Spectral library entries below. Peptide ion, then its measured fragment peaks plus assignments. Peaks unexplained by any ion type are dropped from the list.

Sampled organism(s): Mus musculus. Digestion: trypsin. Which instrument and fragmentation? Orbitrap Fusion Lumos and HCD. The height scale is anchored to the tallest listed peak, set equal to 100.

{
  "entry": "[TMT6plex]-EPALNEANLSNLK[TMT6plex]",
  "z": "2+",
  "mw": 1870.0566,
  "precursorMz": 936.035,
  "mz_array": [230.17,331.22,359.21,376.28,456.27,489.36,499.31,527.30,603.40,612.39,640.39,690.43,754.43,803.52,883.47,917.56,927.53,928.02,988.60,989.60,1068.55,1231.68,1512.85],
  "intensity_array": [100.0,36.4,58.0,58.5,14.6,23.0,6.9,12.8,13.4,11.7,14.7,26.7,6.9,7.9,6.6,12.7,7.1,12.8,14.4,15.8,6.2,6.7,8.6],
  "assignment": ["tag ion","a1","b1","y1","b2","y2","a3","b3","y3","a4","b4","y4","b5","y5","b6","y6","prec-NH3++","prec-NH3++ iso1","y7","y7 iso1","b8","y9","y12"]
}
Chance of being right: 99%

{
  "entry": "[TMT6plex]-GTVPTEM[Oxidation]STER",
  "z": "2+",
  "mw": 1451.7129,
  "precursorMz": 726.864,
  "mz_array": [175.12,230.17,287.13,287.19,304.16,360.24,388.24,459.31,475.22,487.31,492.24,575.28,685.41,694.86,786.46,814.45,897.48,902.42,966.42,1001.49,1102.54],
  "intensity_array": [5.7,6.2,1.2,1.4,1.3,3.1,6.9,7.2,1.4,12.6,1.6,3.7,4.0,100.0,4.0,6.0,2.0,11.5,1.9,2.4,1.7],
  "assignment": ["y1","tag ion","y2-NH3","b1","y2","a2","b2","a3","y4-NH3","b3","y4","y5-CH4SO","b5","prec-CH4SO++","a6","b6","b7-CH4SO","y8-CH4SO","y8","y9-CH4SO","y10-CH4SO"]
}
Chance of being right: 99%

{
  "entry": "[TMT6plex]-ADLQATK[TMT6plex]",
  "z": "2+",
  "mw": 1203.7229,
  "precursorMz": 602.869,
  "mz_array": [230.17,273.21,301.21,376.28,416.23,477.32,501.32,529.32,548.36,593.87,594.36,629.38,657.38,658.41,659.39,676.42,700.42,728.41,789.50,801.47,811.45,829.46,904.53],
  "intensity_array": [84.7,12.9,17.5,32.0,100.0,33.2,7.1,30.2,40.6,16.8,12.2,13.6,59.9,3.9,8.5,29.5,7.7,36.7,48.4,4.5,6.0,18.6,26.6],
  "assignment": ["tag ion","a1","b1","y1","b2","y2","a3","b3","y3","prec-H2O++","prec-NH3++","a4","b4","y4-H2O","y4-NH3","y4","a5","b5","y5","a6","b6-H2O","b6","y6"]
}
Chance of being right: 99%

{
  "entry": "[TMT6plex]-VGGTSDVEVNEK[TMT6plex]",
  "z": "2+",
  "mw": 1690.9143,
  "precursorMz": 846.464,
  "mz_array": [230.17,301.24,329.24,376.28,386.26,443.28,487.31,505.32,516.33,544.33,602.33,603.37,619.36,631.36,718.43,728.38,746.39,829.46,837.46,946.54,974.50,1045.57,1061.57,1073.57,1148.60,1159.62,1187.61,1249.65,1288.66,1306.67,1316.65,1345.68,1346.66,1363.69],
  "intensity_array": [100.0,29.4,27.3,33.8,13.0,8.5,3.9,16.0,7.9,9.3,4.3,2.9,35.8,6.6,28.1,2.7,86.1,4.2,14.5,32.4,60.5,6.3,8.6,24.6,11.9,2.4,16.9,5.0,5.4,7.9,18.2,5.0,3.6,41.1],
  "assignment": ["tag ion","a1","b1","y1","b2","b3","y2-H2O","y2","a4","b4","y3-NH3","a5","y3","b5","y4","b6-H2O","b6","y5-H2O","prec-H2O++","y6","b8","a9","y7","b9","y8","a10","b10","y9","y10-H2O","y10","b11","y11-H2O","y11-NH3","y11"]
}
Chance of being right: 99%

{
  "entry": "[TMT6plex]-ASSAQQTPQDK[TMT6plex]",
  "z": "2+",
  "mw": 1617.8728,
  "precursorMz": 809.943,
  "mz_array": [230.17,273.21,301.21,376.28,388.24,475.27,491.30,518.31,546.31,674.37,716.41,774.43,802.42,817.46,818.46,903.47,945.52,1243.60],
  "intensity_array": [78.5,15.2,24.1,92.7,22.2,18.9,18.2,14.4,23.1,29.4,100.0,14.6,38.4,25.3,26.7,42.7,14.7,14.1],
  "assignment": ["tag ion","a1","b1","y1","b2","b3","y2","a4","b4","b5","y4","a6","b6","y5","y5 iso1","b7","y6","b10"]
}
Chance of being right: 99%